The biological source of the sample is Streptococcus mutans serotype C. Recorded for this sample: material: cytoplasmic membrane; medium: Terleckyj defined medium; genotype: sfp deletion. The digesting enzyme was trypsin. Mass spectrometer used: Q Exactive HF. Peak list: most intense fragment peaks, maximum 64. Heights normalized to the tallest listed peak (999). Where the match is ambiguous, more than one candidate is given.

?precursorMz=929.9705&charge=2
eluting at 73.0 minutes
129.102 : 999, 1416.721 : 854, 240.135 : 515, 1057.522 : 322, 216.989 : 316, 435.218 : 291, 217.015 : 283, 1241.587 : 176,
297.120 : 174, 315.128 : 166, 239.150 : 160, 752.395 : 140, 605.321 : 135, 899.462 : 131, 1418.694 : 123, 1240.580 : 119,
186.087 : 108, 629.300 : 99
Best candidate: EGQKPYVASFFGLSGSGK (fairly high, 90%)
Formula: C85H127N21O26
Calculated monoisotopic mass: 1857.9261 Da
Intensity explained: 65%
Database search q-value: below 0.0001
Protein's organism: Streptococcus mutans
Observed mass: 1857.926 Da
Stretches of unproven order: E1-Q3, P5-V7, A8-S9, G12-L13, S14-K18
Identified fragments:
129.102	y1-18
1416.721	y14
1057.522	y11
435.218	y5
297.120	b3-18
315.128	b3
752.395	y8
605.321	y7
899.462	y9
186.087	internal-GQ